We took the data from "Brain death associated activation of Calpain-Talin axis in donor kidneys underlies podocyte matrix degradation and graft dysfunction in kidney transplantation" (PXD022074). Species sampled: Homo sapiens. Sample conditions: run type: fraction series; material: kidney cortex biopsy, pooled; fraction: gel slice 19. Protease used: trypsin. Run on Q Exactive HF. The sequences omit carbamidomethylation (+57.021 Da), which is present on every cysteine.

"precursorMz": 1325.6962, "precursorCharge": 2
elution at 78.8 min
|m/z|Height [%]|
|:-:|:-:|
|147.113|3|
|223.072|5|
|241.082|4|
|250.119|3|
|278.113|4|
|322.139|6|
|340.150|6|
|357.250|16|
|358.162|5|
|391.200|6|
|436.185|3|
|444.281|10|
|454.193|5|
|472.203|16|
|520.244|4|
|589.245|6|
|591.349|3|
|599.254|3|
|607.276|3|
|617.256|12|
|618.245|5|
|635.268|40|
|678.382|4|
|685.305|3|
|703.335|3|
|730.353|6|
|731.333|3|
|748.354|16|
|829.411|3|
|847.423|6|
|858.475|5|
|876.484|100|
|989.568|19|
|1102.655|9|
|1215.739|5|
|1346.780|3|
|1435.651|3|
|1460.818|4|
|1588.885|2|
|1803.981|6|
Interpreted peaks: 147.113 y1 | 241.082 b2-H2O | 250.119 int(NY-CO) | 278.113 int(NY) | 322.139 int(SFS) | 340.150 b3-H2O | 357.250 y3 | 358.162 b3 | 391.200 int(NYL) | 444.281 y4 | 454.193 b4-H2O | 472.203 b4 | 520.244 int(PTSFS) | 591.349 y5 | 607.276 a5 | 617.256 b5-H2O | 618.245 b5-NH3 | 635.268 b5 | 678.382 y6 | 731.333 b6-NH3 | 748.354 b6 | 829.411 b7-H2O | 847.423 b7 | 858.475 y8-H2O | 876.484 y8 | 989.568 y9 | 1102.655 y10 | 1215.739 y11 | 1346.780 y12 | 1435.651 b12 | 1460.818 y13 | 1588.885 y14 | 1803.981 y16
Peptide call: [Acetyl]-ESVNYLVSQQNMLLIPTSFSPLK, probability 85%
Explained intensity: 92%
Bonds covered: 17 of 22
Source protein: Protein NipSnap homolog 3A (NIPSNAP3A, Q9UFN0)
Location: 225-247
Species: Homo sapiens